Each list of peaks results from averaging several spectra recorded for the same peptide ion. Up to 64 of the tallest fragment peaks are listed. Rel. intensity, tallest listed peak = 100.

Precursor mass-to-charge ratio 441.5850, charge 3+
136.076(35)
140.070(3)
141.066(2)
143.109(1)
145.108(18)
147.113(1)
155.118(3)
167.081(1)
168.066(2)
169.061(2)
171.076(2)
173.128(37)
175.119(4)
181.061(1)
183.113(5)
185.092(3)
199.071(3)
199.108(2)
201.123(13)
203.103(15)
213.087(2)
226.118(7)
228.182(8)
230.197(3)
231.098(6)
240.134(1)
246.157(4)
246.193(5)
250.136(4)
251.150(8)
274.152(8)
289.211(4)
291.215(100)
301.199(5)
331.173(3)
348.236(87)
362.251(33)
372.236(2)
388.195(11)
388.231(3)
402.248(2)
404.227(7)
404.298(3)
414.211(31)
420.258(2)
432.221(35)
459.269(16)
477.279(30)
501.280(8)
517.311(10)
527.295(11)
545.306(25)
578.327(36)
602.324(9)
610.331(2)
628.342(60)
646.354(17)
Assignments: 291.215: y1+, 348.236: y2+, 477.279: y3+, 578.327: y4+, 274.152: b1+, 331.173: b2+, 432.221: b3+, 545.306: b4+, 646.354: b5+, 459.269: y3-H2O+, 414.211: b3-H2O+, 527.295: b4-H2O+, 628.342: b5-H2O+, 246.157: a1+, 404.227: a3+, 517.311: a4+, 173.128: internal TV-CO, 183.113: internal TV-H2O, 201.123: internal TV, 203.103: internal TE-CO, 213.087: internal TE-H2O, 231.098: internal TE, 145.108: whole tag
Top hit: (itraq4)-EGTITVTEGK(itraq4)
Assignment confidence: very strong, 99%
Molecular formula: C51[13C]6H99N13[15N]2O20
Bonds covered: 9 of 9

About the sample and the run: The sample analysed here came from Plasmodium falciparum. Spectra were acquired by HCD fragmentation.